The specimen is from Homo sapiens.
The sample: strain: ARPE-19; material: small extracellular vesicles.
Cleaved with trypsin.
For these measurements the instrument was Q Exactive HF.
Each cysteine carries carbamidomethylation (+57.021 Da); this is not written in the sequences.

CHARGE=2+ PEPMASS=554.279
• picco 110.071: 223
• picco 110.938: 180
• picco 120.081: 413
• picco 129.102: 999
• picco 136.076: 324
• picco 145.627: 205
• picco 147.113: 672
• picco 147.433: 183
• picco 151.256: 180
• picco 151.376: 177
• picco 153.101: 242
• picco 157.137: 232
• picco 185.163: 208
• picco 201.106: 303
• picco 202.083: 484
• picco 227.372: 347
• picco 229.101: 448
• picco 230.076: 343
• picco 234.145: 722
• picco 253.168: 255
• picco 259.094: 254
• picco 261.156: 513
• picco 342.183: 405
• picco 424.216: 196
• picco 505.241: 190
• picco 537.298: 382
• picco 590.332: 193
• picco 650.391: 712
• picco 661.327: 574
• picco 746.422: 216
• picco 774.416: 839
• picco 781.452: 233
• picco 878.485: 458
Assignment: NDPMLLYNK
Posterior probability: 99%
Runners-up: none close
Calculated monoisotopic mass: 1106.5430 Da; Bond coverage: 6 of 8; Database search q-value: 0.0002; Taxon: Homo sapiens; Neutral mass: 1106.543 Da; Order taken from the database: N1-D2, P3-M4
Assigned peaks: 129.102 (y1-H2O), 136.076 (imm(Y)), 147.113 (y1), 202.083 (a2), 230.076 (b2), 261.156 (y2), 342.183 (internal PML), 424.216 (y3), 537.298 (y4), 650.391 (y5), 878.485 (y7)